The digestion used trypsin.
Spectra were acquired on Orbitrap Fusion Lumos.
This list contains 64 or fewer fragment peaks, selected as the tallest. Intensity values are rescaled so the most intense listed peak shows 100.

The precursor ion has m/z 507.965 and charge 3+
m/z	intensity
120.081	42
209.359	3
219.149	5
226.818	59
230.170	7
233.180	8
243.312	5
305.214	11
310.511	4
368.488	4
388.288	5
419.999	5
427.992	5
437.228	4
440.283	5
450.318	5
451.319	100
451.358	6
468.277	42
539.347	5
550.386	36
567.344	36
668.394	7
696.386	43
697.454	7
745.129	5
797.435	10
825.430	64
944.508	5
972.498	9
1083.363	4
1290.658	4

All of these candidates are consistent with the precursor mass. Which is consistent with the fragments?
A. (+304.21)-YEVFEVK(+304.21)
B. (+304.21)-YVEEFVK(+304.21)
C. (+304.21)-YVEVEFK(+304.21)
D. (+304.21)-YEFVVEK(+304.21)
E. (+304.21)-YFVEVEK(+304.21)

B fits best.

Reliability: 0.99
Matched peaks: {"F immonium": 120.081, "intact tag": 305.214, "a1": 440.283, "y1": 451.319, "b1": 468.277, "a2": 539.347, "y2": 550.386, "b2": 567.344, "a3": 668.394, "b3": 696.386, "y3": 697.454, "a4": 797.435, "b4": 825.430, "a5": 944.508, "b5": 972.498}